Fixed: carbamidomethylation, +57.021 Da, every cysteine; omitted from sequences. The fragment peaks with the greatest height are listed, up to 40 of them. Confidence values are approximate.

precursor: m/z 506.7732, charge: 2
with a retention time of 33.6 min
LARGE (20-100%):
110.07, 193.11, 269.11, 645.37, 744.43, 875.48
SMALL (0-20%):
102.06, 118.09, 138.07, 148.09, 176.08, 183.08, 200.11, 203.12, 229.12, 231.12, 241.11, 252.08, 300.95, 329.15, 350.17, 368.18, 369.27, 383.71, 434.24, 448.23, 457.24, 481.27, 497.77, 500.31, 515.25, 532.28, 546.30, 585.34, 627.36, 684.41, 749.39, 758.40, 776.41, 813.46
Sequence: HMVIREEV (99%)
Modifications: none | Calculated monoisotopic mass: 1011.5172 Da | Intensity explained: 74% | Backbone bonds with an ion: 6 of 7 | From protein: Small ribosomal subunit protein bS6 (rpsF, A0A2R8A4M3) | Position in protein: 92-99 | Species: Carnobacterium divergens | Measured neutral mass: 1011.532 Da | Residues whose order the peaks leave open: R5-E6
Fragment assignments: 110.07 -> imm(H), 744.43 -> y_6, 875.48 -> y_7, 269.11 -> b_2, 645.37 -> y_5, 241.11 -> a_2, 350.17 -> b_3-H2O, 368.18 -> b_3, 448.23 -> b_7^2, 532.28 -> y_4, 497.77 -> precursor-H2O^2, 383.71 -> b_6^2, 749.39 -> b_6-NH3, 118.09 -> y_1, 500.31 -> int. MVIR, 515.25 -> y_4-NH3, 231.12 -> int. MV, 229.12 -> y_2-H2O, 102.06 -> imm(E), 627.36 -> y_5-H2O, 369.27 -> int. VIR, 203.12 -> int. MV-CO

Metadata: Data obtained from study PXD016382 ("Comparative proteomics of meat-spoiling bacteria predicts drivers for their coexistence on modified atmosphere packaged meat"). Sample conditions: material: bacterial cells; medium: meat simulation medium; time: exponential growth phase. Proteolysis: trypsin. Fragmentation by HCD; spectra measured on Q Exactive HF-X.